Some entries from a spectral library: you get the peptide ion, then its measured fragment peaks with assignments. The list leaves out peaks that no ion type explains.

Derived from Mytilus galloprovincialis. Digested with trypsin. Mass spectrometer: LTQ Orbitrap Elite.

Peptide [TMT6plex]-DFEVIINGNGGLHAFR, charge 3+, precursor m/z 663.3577
102.055:0.02 imm. E, 110.071:0.17 imm. H, 120.081:0.04 imm. F, 172.072:0.02 internal-NG,
175.119:0.08 y1, 181.109:0.02 internal-HA-CO, 209.103:0.06 internal-HA, 230.170:0.12 tag ion,
251.150:0.02 internal-LH, 305.160:0.01 y2-NH3, 308.171:0.02 internal-GLH, 322.187:0.06 y2,
345.197:0.11 b1, 365.194:0.02 internal-GGLH, 379.210:0.01 y7²⁺, 393.224:0.10 y3,
436.230:0.02 y8²⁺, 464.272:0.04 a2, 492.265:0.16 b2, 513.257:0.05 y4-NH3,
530.283:0.10 y4, 593.314:0.21 a3, 621.308:1.00 b3, 643.368:0.02 y5,
692.382:0.19 a4, 700.385:0.04 y6, 720.377:0.64 b4, 740.384:0.02 y7-NH3,
757.411:0.09 y7, 805.467:0.02 a5, 833.462:0.18 b5, 854.427:0.01 y8-NH3,
871.454:0.04 y8, 911.447:0.04 y9-NH3, 928.475:0.13 y9, 946.547:0.02 b6,
1025.490:0.08 y10-NH3, 1042.517:0.19 y10, 1155.599:0.06 y11
ID confidence: 99%

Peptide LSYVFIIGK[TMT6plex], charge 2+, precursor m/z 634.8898
120.080:0.18 imm. F, 136.075:1.00 imm. Y, 173.127:0.06 a2, 183.112:0.05 b2-H2O,
201.122:0.09 b2, 219.148:0.05 internal-VF-CO, 223.106:0.11 internal-SY-CO, 230.169:0.25 tag ion,
233.163:0.10 internal-FI-CO, 235.143:0.12 internal-YV-CO, 247.142:0.09 internal-VF, 251.101:0.13 internal-SY,
261.158:0.07 internal-FI, 263.137:0.08 internal-YV, 332.157:0.02 internal-SYV-H2O, 346.173:0.27 b3-H2O,
350.169:0.10 internal-SYV, 360.225:0.02 internal-VFI, 364.184:0.08 b3, 376.273:0.17 y1,
433.294:0.55 y2, 435.256:0.03 a4, 463.251:0.04 b4, 546.378:0.43 y3,
659.461:0.20 y4, 806.528:0.20 y5, 905.592:0.02 y6
ID confidence: 99%